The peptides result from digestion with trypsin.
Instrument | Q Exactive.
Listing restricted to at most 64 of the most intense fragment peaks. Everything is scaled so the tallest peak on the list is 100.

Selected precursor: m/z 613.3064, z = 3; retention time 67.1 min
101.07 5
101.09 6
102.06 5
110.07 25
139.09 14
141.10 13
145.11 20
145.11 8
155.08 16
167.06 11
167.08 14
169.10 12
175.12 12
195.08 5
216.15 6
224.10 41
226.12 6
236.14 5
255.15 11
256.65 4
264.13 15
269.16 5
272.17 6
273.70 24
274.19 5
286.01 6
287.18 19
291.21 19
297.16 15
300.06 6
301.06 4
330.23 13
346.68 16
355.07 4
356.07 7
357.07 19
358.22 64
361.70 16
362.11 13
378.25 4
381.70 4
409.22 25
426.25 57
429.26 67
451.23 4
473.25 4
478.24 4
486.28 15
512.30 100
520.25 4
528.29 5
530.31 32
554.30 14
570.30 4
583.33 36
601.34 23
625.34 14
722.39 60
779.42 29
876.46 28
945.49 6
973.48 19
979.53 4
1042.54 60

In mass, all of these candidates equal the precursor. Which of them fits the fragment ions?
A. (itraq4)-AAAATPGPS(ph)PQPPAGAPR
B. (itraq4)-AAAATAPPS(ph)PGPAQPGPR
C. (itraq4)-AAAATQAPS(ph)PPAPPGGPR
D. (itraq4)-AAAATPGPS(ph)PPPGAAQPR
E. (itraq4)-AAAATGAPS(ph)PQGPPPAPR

Best fit: B
For the b and y ions, the match counts are 8 for A, 15 for B, 7 for C, 8 for D and 8 for E.

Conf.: 99%
Peak annotations: Q immonium at 101.07 | AP-CO internal at 141.10 | tag ion at 145.11 | PG internal at 155.08 | AP internal at 169.10 | y1 at 175.12 | b1 at 216.15 | QP internal at 226.12 | y2-NH3 at 255.15 | y2 at 272.17 | b2 at 287.18 | PAQ internal at 297.16 | a3 at 330.23 | b3 at 358.22 | y7++ at 361.70 | PPS(ph) internal at 362.11 | y4-NH3 at 409.22 | y4 at 426.25 | b4 at 429.26 | PGPAQ internal at 451.23 | y10-H3PO4++ at 473.25 | b5-H2O at 512.30 | b5 at 530.31 | y5 at 554.30 | y12-H3PO4++ at 570.30 | b6-H2O at 583.33 | b6 at 601.34 | y6 at 625.34 | y7 at 722.39 | y8 at 779.42 | y9 at 876.46 | y10-H3PO4 at 945.49 | y11-H3PO4 at 1042.54